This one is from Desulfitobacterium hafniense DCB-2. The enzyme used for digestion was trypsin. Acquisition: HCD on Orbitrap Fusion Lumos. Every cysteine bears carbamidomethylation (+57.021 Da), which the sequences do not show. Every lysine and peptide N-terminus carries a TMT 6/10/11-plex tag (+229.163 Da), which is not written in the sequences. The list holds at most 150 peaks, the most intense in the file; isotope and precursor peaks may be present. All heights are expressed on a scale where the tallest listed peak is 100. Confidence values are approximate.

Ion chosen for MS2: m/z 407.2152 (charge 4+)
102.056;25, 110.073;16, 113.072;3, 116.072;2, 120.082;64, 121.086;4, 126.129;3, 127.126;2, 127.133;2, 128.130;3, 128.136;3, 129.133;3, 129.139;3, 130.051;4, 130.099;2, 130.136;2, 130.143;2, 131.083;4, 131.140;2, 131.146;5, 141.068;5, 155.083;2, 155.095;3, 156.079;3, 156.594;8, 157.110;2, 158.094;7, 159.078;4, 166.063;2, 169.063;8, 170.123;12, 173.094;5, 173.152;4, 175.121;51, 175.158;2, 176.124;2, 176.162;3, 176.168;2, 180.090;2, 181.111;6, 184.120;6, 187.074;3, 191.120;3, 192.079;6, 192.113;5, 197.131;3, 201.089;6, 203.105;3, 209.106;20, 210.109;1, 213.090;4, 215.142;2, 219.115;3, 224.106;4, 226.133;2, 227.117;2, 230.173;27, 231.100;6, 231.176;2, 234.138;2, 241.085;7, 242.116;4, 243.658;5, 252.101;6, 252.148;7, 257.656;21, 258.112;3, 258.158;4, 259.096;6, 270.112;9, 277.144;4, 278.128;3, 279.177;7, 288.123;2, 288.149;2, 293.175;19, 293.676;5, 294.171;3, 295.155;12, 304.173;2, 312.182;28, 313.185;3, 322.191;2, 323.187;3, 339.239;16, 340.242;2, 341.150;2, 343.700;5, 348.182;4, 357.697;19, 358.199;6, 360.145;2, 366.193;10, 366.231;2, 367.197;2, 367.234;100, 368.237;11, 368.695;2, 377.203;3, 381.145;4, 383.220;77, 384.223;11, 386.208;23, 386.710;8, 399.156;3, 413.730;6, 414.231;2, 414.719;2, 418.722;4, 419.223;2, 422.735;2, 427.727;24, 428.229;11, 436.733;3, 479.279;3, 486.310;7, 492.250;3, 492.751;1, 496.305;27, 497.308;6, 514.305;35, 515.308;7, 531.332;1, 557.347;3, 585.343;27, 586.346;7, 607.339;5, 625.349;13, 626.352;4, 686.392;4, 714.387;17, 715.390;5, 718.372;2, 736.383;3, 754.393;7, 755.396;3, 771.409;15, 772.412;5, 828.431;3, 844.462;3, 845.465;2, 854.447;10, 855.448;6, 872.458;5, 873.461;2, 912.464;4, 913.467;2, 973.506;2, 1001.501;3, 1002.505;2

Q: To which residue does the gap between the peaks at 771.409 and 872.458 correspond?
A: gap=101.049; residue=threonine (T); residue mass=101.048

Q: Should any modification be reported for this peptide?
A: No.

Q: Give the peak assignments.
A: 367.23 = b1, 383.22 = y3, 120.08 = Imm-F, 175.12 = y1, 514.31 = b2, 312.18 = y2, 585.34 = b3, 230.17 = cleaved tag, 496.31 = y4, 102.06 = Imm-E, 427.73 = b6-H2O++, 386.21 = b5++, 257.66 = b2++, 209.11 = internal AH, 293.18 = b3++, 357.70 = b4++, 714.39 = b4, 339.24 = a1, 110.07 = Imm-H, 771.41 = b5, 625.35 = y5, 295.16 = y2-NH3, 368.24 = b1 M+1, 384.22 = y3 M+1, 428.23 = b6-H2O++ M+1, 854.45 = b6-H2O, 366.19 = y3-NH3, 270.11 = internal EGT-H2O, 386.71 = b5++ M+1, 169.06 = internal EG-H2O, 156.59 = y2++, 586.35 = b3 M+1, 515.31 = b2 M+1, 158.09 = y1-NH3, 241.09 = internal EE-H2O, 486.31 = a2, 754.39 = y6, 358.20 = b4++ M+1, 497.31 = y4 M+1, 201.09 = internal AE, 231.10 = internal TE, 181.11 = internal AH-CO, 259.10 = internal EE, 855.45 = b6-H2O M+1, 184.12 = b1++, 772.41 = b5 M+1, 141.07 = internal GT-H2O, 715.39 = b4 M+1, 872.46 = b6, 131.15 = tag reporter, 607.34 = y5-H2O, 173.09 = internal AE-CO, 293.68 = b3++ M+1, 192.11 = y3++, 121.09 = Imm-F M+1, 258.16 = b2++ M+1, 159.08 = internal GT, 686.39 = a4, 626.35 = y5 M+1, 912.46 = y8, 131.08 = internal GT-CO, 213.09 = internal TE-H2O, 294.17 = y2-H2O, 736.38 = y6-H2O, 1001.50 = b7, 258.11 = internal AEG, 203.11 = internal TE-CO, 377.20 = b5-H2O++, 844.46 = a6, 126.13 = tag reporter, 191.12 = internal FA-CO, 129.14 = tag reporter, 557.35 = a3, 492.25 = b7-H2O++, 187.07 = internal EG, 436.73 = b6++, 313.19 = y2 M+1, 219.12 = internal FA, 128.14 = tag reporter, 129.13 = tag reporter, 128.13 = tag reporter, 755.40 = y6 M+1, 479.28 = y4-NH3, 127.13 = tag reporter, 176.12 = y1 M+1, 288.12 = internal EGT, 127.13 = tag reporter, 322.19 = internal IAH, 873.46 = b6 M+1, 304.17 = y5-H2O++, 130.14 = tag reporter, 913.47 = y8 M+1, 1002.51 = b7 M+1, 130.14 = tag reporter, 367.20 = y3-NH3 M+1, 157.11 = y1-H2O, 231.18 = cleaved tag M+1, 368.70 = y6-H2O++, 340.24 = a1 M+1, 845.47 = a6 M+1, 360.15 = internal TEE, 973.51 = a7, 131.14 = tag reporter, 210.11 = internal AH M+1, 492.75 = b7-H2O++ M+1

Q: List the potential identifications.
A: HFAEGTEEIAHR (prob. 99%)

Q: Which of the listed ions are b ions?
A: b1, b2, b3, b4, b5, b6 and b7.

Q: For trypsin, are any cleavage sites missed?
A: No missed sites.

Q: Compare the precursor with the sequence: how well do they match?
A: Expected m/z 407.2113; deviation +9.6 ppm.